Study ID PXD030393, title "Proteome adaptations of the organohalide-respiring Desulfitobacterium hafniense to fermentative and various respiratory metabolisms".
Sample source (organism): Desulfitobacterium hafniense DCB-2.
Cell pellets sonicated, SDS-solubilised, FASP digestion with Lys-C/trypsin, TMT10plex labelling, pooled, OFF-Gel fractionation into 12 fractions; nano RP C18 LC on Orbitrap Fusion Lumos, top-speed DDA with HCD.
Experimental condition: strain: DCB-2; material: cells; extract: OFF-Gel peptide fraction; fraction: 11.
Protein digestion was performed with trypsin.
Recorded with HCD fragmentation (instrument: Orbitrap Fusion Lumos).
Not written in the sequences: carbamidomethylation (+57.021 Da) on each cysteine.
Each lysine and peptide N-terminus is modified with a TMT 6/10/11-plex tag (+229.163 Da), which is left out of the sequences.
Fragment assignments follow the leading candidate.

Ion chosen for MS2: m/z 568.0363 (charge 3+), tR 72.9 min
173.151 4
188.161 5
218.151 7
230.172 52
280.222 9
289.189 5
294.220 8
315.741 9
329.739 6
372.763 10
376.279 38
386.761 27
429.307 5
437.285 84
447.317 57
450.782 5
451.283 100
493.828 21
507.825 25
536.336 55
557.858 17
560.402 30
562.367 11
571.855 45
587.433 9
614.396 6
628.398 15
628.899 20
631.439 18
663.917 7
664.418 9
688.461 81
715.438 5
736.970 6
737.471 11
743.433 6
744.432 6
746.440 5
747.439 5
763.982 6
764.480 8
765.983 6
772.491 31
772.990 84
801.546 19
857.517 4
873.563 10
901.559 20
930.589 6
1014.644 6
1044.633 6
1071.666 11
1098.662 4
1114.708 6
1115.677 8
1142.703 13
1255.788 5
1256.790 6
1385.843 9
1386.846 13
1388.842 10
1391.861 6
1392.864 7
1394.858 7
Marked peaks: 376.279 = y1; 447.317 = y2; 560.402 = y3; 631.439 = y4; 688.461 = y5; 801.546 = y6; 930.589 = y7; 1044.633 = y8; 1115.677 = y9; 587.433 = b1; 294.220 = b1++; 329.739 = b2++; 386.761 = b3++; 901.559 = b4; 451.283 = b4++; 1014.644 = b5; 507.825 = b5++; 1071.666 = b6; 536.336 = b6++; 1142.703 = b7; 571.855 = b7++; 1255.788 = b8; 628.398 = b8++; 663.917 = b9++; 429.307 = y2-H2O; 873.563 = a4; 1114.708 = a7; 562.367 = parent-NH3+++; 230.172 = intact tag; 628.899 = b8++ iso1; 664.418 = b9++ iso1; 1256.790 = b8 iso1
Candidates, best first:
* KANEIGALAK (99%)
Calculated mass: 1701.0757 Da
Precursor error: +6.6 ppm
Share of listed intensity explained: 64%
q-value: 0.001
Protein: Methyl-accepting chemotaxis sensory transducer (Dhaf_4543, B8FWP6)
Taxon: Desulfitobacterium hafniense